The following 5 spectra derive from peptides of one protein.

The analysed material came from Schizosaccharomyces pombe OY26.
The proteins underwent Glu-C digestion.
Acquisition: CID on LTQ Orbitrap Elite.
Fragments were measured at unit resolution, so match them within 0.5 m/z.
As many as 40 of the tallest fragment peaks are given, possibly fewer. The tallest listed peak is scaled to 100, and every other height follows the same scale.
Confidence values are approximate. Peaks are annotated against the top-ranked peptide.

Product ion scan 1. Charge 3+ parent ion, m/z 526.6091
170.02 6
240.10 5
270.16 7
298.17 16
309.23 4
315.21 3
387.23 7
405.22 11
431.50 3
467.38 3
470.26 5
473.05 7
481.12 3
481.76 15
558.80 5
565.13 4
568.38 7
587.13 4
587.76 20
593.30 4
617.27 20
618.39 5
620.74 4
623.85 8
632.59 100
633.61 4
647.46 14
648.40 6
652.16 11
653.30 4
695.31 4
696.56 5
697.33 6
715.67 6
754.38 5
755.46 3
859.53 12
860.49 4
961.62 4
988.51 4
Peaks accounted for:
y3 +EKE	405.22
y5 +PD	617.27
y5^2	309.23
y10^2	632.59
y11^2 +K	696.56
b2 +WK	315.21
b4 +PR	568.38
b7 +FFV	961.62
b7^2	481.76
b9^2 +PD	587.76
b10^2 +E	652.16
y3-H2O	387.23
b2-NH3	298.17
b5-H2O	697.33
y5 iso1	618.39
Proposed sequence: WKPRFFVPDEKE (0.99)

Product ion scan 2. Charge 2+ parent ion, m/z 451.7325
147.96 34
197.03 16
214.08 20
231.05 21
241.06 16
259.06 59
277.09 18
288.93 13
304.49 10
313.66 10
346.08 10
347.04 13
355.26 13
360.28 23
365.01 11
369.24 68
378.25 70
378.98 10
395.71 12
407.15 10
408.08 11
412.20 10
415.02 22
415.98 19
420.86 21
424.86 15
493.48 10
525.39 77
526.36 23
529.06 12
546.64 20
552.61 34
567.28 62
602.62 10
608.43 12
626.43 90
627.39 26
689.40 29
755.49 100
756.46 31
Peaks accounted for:
y1 +E	147.96
y2 +E	277.09
y3 +T	378.25
y6 +PTL	689.40
b2 +GR	214.08
b4 +PT	412.20
b5 +L	525.39
b6 +T	626.43
b7 +E	755.49
b6-H2O	608.43
b5 iso1	526.36
b6 iso1	627.39
b7 iso1	756.46
Proposed sequence: GRPTLTEE (0.99)

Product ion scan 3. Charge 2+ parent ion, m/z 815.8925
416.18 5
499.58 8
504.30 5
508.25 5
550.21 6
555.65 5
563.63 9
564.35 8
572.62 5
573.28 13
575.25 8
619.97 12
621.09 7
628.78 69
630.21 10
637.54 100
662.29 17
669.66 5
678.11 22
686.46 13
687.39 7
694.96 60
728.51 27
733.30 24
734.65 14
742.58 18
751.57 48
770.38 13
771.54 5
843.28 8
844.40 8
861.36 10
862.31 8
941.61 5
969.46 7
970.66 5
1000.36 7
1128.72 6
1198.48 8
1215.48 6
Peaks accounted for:
y4	504.30
y5 +A	575.25
y6 +S	662.29
y7 +A	733.30
y8 +Q	861.36
y10^2 +QR	573.28
y11^2 +Q	637.54
y12^2 +D	694.96
b6	770.38
b8 +QA	969.46
b11 +SAA	1198.48
b12^2 +R	678.11
b13^2 +E	742.58
y3-NH3	416.18
y8-H2O	843.28
y8-NH3	844.40
y9-NH3	1000.36
b6 iso1	771.54
Proposed sequence: IEDQQRQASAAREE (0.99)

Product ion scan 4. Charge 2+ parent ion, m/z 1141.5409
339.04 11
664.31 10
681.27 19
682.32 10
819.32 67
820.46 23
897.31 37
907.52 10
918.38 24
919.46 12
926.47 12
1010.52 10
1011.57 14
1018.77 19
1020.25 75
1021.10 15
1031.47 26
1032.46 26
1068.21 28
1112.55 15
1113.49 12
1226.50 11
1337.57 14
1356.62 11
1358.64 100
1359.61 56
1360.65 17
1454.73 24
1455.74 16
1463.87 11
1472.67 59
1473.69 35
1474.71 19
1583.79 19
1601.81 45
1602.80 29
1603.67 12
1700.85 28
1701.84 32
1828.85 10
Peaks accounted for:
y7	819.32
y8 +V	918.38
y9 +L	1031.47
y12 +PTE	1358.64
y13 +N	1472.67
y15 +VE	1700.85
y16 +Q	1828.85
y18^2 +PI	1020.25
b6	681.27
b19^2	1068.21
y13-H2O	1454.73
y14-H2O	1583.79
b6-NH3	664.31
b8-NH3	907.52
y14 or b14-H2O	1601.81
b6 iso1	682.32
y7 iso1	820.46
y8 iso1	919.46
y12 iso1	1359.61
y13-H2O iso1	1455.74
y13 iso1	1473.69
y15 iso1	1701.84
Proposed sequence: NEPIQVENPTELVRDDGEVE (0.99)

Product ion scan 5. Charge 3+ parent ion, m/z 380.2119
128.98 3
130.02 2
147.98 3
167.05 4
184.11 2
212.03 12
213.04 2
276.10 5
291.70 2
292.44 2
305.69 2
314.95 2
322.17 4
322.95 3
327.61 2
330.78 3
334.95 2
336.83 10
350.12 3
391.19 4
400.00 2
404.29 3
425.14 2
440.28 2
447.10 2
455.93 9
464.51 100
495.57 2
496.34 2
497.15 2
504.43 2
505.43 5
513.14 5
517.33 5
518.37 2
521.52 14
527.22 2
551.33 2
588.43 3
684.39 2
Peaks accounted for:
y1 +E	147.98
y3 +KK	404.29
y4 +I	517.33
y5 +A	588.43
y8^2 +PNQ	464.51
y9^2 +N	521.52
b2 +PN	212.03
a2	184.11
y4 iso1	518.37
Proposed sequence: PNPNQAIKKE (0.99)

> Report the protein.
Oxysterol-binding protein-like protein 1 (obp1, O94512).

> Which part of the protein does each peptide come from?
PNPNQAIKKE (2-11), NEPIQVENPTELVRDDGEVE (12-31), IEDQQRQASAAREE (462-475), WKPRFFVPDEKE (480-491), GRPTLTEE (492-499).

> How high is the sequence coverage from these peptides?
64 of 516 residues; coverage 12%.